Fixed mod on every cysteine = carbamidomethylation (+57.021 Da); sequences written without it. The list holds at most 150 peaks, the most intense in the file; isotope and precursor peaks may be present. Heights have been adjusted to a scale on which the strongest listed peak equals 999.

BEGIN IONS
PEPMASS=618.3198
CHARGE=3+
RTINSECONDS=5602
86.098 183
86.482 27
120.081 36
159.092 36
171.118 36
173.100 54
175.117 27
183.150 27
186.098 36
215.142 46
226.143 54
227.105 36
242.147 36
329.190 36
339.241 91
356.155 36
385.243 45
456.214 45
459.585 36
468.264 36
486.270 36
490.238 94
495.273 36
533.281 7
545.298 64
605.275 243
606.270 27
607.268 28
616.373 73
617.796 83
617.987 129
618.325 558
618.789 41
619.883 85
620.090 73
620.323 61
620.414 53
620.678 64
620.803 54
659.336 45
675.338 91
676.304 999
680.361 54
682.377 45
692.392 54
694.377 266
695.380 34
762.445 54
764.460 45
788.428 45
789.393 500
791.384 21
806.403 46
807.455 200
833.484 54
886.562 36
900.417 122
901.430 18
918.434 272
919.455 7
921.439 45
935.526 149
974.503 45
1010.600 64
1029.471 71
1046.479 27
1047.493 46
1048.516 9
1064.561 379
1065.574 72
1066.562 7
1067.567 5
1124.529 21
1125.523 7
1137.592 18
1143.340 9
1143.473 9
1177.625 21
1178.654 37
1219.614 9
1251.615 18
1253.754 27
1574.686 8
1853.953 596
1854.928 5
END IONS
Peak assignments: 86.10 immonium L/I, 159.09 immonium W, 175.12 y1, 339.24 b3, 468.26 b8++, 490.24 y3, 605.28 y4, 676.30 y5, 694.38 b6, 695.38 b6 13C, 789.39 y6, 807.46 b7, 900.42 y7-H2O, 918.43 y7, 935.53 b8, 1029.47 y8-NH3, 1046.48 y8, 1064.56 b9, 1177.63 b10
Proposed peptide: KPIPEELQELADEWR
Confidence in the match: confident, 99%
Monoisotopic mass: 1851.9367 Da | Error: +0.5 ppm | Share of listed intensity explained: 50% | Cleavages seen: 9 of 14 | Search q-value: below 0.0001 | Protein match: Elongation factor G (fusA, A0A5E6TPG5) | Position in protein: 206-220 | Taxon: Pseudomonas fluorescens | Stretches of unproven order: K1-I3, P4-E6, E13-W14

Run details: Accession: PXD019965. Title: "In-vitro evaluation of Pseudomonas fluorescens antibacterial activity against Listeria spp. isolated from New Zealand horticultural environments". Source organism: Pseudomonas fluorescens. Conditions of this sample: material: cells; medium: BHI broth; time: 24 h growth; extract: whole-cell lysate, tryptic digest. Proteins were cut into peptides with trypsin. Source instrument: TripleTOF 6600.